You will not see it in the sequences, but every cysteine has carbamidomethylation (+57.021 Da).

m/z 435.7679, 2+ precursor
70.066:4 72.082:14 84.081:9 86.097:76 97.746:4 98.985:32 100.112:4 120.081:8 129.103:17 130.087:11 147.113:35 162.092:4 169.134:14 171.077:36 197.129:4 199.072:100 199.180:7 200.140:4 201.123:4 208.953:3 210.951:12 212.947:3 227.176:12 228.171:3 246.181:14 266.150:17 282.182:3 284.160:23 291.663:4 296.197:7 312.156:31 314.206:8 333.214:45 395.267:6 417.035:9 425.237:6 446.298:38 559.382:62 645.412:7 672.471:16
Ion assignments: 147.113: y1, 246.181: y2, 333.214: y3, 446.298: y4, 559.382: y5, 672.471: y6, 199.072: b2, 312.156: b3, 425.237: b4, 129.103: y1-H2O, 130.087: y1-NH3, 228.171: y2-H2O, 171.077: a2, 284.160: a3, 199.180: int LL-CO, 201.123: int IS, 227.176: int LL, 296.197: int LIS-H2O, 314.206: int LIS, 72.082: immonium V, 84.081: immonium K-NH3, 86.097: immonium L/I
Ranking:
#1 [+26.0157]-DGLLISVK [good]
Calculated mass: 869.5222 Da | Mass error: -1.1 ppm | Intensity explained: 80% | Cleavages seen: 6 of 7 | Precursor neutral mass: 869.521 Da

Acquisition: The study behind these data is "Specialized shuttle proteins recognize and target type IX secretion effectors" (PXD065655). Organism: Flavobacterium johnsoniae. Sample details: strain: CJ1827 (streptomycin-resistant derivative of ATCC 17061); material: cell lysate; medium: Casitone Yeast Extract (CYE); extract: anti-GFP co-immunoprecipitation after DSSO cross-linking. The protease used was trypsin. The instrument in this experiment was Q Exactive Plus. Charge deconvolution was applied to those fragments whose charge was readable.